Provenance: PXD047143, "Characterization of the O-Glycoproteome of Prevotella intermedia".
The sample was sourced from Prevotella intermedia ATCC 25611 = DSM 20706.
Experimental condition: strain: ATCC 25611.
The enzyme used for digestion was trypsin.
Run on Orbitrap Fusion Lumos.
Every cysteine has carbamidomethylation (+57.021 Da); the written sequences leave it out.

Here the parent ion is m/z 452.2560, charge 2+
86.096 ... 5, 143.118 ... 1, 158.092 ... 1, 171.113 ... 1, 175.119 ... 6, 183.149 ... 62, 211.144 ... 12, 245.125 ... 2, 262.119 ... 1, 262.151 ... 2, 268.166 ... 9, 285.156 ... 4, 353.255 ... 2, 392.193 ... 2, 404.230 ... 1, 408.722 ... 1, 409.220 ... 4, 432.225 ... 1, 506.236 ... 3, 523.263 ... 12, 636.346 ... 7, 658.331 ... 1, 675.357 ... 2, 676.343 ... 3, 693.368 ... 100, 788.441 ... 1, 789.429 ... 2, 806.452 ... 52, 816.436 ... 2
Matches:
- PLGLNFSR [very high, 99%]
Modifications: none; Chemical formula: C41H66N12O11; Calculated mass: 902.4974 Da; Precursor mass error: +0.1 ppm; Explained intensity: 97%; Bonds covered: 7 of 7; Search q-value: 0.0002; Order not shown by the fragments: none
Fragment ions: 86.096 (imm L/I) | 143.118 (internal LG-CO) | 158.092 (y1-NH3) | 171.113 (internal LG) | 175.119 (y1) | 183.149 (a2) | 211.144 (b2) | 245.125 (y2-NH3) | 262.119 (internal NF) | 262.151 (y2) | 268.166 (b3) | 285.156 (internal GLN) | 392.193 (y3-NH3) | 409.220 (y3) | 432.225 (internal GLNF) | 506.236 (y4-NH3) | 523.263 (y4) | 636.346 (y5) | 675.357 (y6-H2O) | 676.343 (y6-NH3) | 693.368 (y6) | 788.441 (y7-H2O) | 789.429 (y7-NH3) | 806.452 (y7)